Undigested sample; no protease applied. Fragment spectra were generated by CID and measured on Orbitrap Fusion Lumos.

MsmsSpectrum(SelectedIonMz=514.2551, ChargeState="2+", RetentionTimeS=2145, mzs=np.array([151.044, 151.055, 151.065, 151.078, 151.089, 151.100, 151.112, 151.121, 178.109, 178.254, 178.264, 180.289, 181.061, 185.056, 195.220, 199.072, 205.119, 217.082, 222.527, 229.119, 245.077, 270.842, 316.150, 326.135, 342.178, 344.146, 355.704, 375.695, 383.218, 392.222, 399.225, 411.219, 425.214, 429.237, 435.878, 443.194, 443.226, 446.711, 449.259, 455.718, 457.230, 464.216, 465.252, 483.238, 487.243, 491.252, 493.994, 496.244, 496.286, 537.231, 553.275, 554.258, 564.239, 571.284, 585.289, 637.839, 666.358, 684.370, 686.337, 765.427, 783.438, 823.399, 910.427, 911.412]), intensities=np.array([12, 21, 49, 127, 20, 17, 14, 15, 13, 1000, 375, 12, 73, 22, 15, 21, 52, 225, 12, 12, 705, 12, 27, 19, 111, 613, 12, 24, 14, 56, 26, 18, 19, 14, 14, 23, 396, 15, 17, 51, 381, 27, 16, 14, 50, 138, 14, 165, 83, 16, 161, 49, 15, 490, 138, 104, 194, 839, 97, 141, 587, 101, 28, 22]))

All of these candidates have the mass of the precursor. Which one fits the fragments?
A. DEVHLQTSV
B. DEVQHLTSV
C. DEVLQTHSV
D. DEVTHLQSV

Answer: C

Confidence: 0.99
Fragment annotation: 205.119: y2 | 217.082: a2 | 229.119: internal EV | 245.077: b2 | 316.150: a3 | 326.135: b3-18 | 342.178: y3 | 344.146: b3 | 383.218: y7-18^2 | 392.222: y7^2 | 425.214: y4-18 | 429.237: a4 | 443.226: y4 | 446.711: b8-18^2 | 455.718: b8^2 | 457.230: b4 | 553.275: y5-18 | 554.258: y5-17 | 571.284: y5 | 585.289: b5 | 666.358: y6-18 | 684.370: y6 | 686.337: b6 | 765.427: y7-18 | 783.438: y7 | 823.399: b7 | 910.427: b8